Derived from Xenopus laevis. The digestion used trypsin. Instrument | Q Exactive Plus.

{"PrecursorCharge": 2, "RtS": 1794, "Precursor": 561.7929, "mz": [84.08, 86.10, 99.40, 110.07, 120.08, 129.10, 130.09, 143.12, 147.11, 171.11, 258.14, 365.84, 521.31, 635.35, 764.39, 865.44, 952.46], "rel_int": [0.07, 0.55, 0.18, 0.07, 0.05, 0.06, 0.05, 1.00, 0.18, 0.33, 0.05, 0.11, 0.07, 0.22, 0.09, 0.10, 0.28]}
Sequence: GLSTENFQVK - 99%
Modifications: none
Elemental formula: C49H79N13O17
Matched intensity: 90%
Bond coverage: 6 of 9
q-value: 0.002
Protein: Tetratricopeptide repeat protein 1 (ttc1.S, A0A1L8GQZ2)
Position in protein: 240-249
Species: Xenopus laevis
Peptide ends: one end was not made by the enzyme
Order not shown by the fragments: G1-L2, F7-V9
Peaks accounted for:
147.11  y(1)
521.31  y(4)
635.35  y(5)
764.39  y(6)
865.44  y(7)
952.46  y(8)
171.11  b(2)
258.14  b(3)
129.10  y(1)-H2O
130.09  y(1)-NH3
143.12  a(2)
84.08  immonium K-NH3
86.10  immonium L/I
120.08  immonium F